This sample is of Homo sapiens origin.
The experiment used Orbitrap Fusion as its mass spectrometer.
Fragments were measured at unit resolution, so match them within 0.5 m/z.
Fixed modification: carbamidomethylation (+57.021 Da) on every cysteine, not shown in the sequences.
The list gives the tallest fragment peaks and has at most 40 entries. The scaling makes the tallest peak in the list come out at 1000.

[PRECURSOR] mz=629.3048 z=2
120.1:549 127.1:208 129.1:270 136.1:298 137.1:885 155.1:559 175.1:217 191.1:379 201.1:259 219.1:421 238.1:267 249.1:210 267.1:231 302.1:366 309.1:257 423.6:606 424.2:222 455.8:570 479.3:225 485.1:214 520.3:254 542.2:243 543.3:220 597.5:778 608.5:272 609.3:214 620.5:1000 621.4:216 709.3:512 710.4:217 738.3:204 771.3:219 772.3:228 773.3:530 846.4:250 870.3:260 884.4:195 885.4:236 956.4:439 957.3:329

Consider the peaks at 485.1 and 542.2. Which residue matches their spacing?
Peak-to-peak difference 57.1; matches glycine (G), residue mass 57.0.

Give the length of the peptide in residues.
Residues: 11.

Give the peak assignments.
y_1-H2O 137.1, y_1 155.1, a_2 191.1, b_2-H2O 201.1, b_2 219.1, y_2 302.1, y_8²⁺ 455.8, b_4 485.1, y_9²⁺ 520.3, b_5 542.2, p-H2O²⁺ 620.5, b_7 772.3, y_7 773.3, b_8 885.4, b_9 956.4, b_9 isotope 957.3

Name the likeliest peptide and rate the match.
FAEHGETLAM[Oxidation]K[Label:13C(6)15N(2)] 99%

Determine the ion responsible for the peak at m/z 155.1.
m/z 155.1: y_1, the last residue (K), charge 1+.

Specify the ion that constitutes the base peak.
That's p-H2O²⁺ at m/z 620.5, in other words the whole peptide after loss of water.